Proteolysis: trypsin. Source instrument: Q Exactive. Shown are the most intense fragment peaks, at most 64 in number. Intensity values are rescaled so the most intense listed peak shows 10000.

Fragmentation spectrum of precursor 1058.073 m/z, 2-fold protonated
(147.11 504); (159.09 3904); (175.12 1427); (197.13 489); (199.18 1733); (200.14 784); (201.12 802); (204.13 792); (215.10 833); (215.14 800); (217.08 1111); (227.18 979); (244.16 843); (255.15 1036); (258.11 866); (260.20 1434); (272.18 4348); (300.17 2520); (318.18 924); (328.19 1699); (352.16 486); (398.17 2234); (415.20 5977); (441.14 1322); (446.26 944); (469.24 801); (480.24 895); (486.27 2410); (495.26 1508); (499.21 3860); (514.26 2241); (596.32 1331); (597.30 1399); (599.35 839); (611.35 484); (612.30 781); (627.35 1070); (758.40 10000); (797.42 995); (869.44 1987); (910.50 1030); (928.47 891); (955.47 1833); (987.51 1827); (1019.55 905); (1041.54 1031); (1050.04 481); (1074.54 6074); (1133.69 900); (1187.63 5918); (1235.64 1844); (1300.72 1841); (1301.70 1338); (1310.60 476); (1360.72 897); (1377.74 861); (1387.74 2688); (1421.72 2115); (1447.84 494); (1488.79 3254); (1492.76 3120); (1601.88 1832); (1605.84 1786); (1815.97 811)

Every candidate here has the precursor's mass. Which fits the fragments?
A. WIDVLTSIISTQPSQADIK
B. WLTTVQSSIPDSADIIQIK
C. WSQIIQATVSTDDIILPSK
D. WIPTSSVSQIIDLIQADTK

Candidate A, WIDVLTSIISTQPSQADIK.

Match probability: 99%
Ions assigned: 758.40 (y7), 1074.54 (y10), 415.20 (b3), 1187.63 (y11), 272.18 (a2), 159.09 (W immonium), 499.21 (int. PSQAD), 1488.79 (y14), 1387.74 (y13), 300.17 (b2), 486.27 (a4), 514.26 (b4), 869.44 (y8-NH3), 1300.72 (y12), 1601.88 (y15), 987.51 (y9), 199.18 (int. II-CO), 328.19 (int. IDV), 260.20 (y2), 627.35 (b5), 910.50 (b8-H2O), 797.42 (b7-H2O), 227.18 (int. II), 446.26 (y4), 215.10 (int. DV), 1815.97 (y17), 201.12 (int. SI), 215.14 (int. LT), 612.30 (int. PSQADI), 147.11 (y1), 197.13 (int. LT-H2O)